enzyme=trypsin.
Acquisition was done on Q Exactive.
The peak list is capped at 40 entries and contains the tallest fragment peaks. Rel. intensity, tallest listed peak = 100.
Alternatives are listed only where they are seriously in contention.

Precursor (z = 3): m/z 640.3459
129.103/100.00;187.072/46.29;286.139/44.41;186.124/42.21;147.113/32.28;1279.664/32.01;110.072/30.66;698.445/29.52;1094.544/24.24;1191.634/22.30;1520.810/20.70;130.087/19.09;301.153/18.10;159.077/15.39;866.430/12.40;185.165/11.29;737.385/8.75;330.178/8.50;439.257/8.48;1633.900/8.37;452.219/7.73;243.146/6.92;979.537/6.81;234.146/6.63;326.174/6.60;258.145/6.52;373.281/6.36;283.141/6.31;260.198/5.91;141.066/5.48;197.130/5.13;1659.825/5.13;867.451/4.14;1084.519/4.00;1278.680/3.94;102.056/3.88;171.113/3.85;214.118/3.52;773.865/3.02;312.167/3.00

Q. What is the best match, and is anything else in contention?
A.
- GEVIGGKSPDSGHPVELIK [confident, 99%]

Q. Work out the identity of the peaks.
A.
| m/z | ion |
|---|---|
| 102.056 | imm E |
| 110.072 | imm H |
| 129.103 | y1-H2O |
| 130.087 | y1-NH3 |
| 147.113 | y1 |
| 159.077 | a2 |
| 171.113 | int. IG |
| 186.124 | int. GK |
| 187.072 | b2 |
| 197.130 | int. PV |
| 243.146 | int. GGK |
| 258.145 | a3 |
| 260.198 | y2 |
| 286.139 | b3 |
| 326.174 | int. PVE |
| 330.178 | int. GGKS |
| 373.281 | y3 |
| 439.257 | int. PVEL |
| 698.445 | y6 |
| 773.865 | b16²⁺ |
| 1084.519 | b12 |
| 1191.634 | y11 |
| 1278.680 | y12 |
| 1520.810 | y15 |
| 1633.900 | y16 |
| 1659.825 | b17 |

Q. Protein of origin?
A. Methionine--tRNA ligase (metG, P37465), residues 151 to 169.

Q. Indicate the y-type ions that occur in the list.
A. y1, y2, y3, y6, y11, y12, y15 and y16.

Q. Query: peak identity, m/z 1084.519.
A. m/z 1084.519: b12, the first 12 residues (GEVIGGKSPDSG), charge 1+.

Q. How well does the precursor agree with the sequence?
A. The calculated m/z is 640.3459, so the error is -0.1 ppm.